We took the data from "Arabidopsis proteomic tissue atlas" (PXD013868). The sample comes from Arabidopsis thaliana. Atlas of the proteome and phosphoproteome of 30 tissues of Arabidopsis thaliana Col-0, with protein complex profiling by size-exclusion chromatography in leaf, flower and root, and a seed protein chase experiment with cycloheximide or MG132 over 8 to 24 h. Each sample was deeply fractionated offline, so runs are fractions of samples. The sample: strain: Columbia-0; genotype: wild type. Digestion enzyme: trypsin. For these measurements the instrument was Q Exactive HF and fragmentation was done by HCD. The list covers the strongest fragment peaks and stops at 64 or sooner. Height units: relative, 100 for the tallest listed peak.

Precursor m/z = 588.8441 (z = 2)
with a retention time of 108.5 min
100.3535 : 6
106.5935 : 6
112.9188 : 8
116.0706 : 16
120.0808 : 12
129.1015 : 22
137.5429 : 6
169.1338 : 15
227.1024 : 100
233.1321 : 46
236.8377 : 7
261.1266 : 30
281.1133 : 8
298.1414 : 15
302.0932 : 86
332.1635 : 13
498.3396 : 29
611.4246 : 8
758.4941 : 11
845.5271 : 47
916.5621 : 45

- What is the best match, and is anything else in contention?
  M[Oxidation]LASFLPLLR [0.99]

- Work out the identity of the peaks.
  imm(F) at 120.0808; a2+ at 233.1321; b2+ at 261.1266; b3+ at 332.1635; y4+ at 498.3396; y5+ at 611.4246; y6+ at 758.4941; y7+ at 845.5271; y8+ at 916.5621

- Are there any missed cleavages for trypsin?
  No missed cleavages.

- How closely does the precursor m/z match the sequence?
  The error is 0.0 ppm, given a calculated m/z of 588.8441.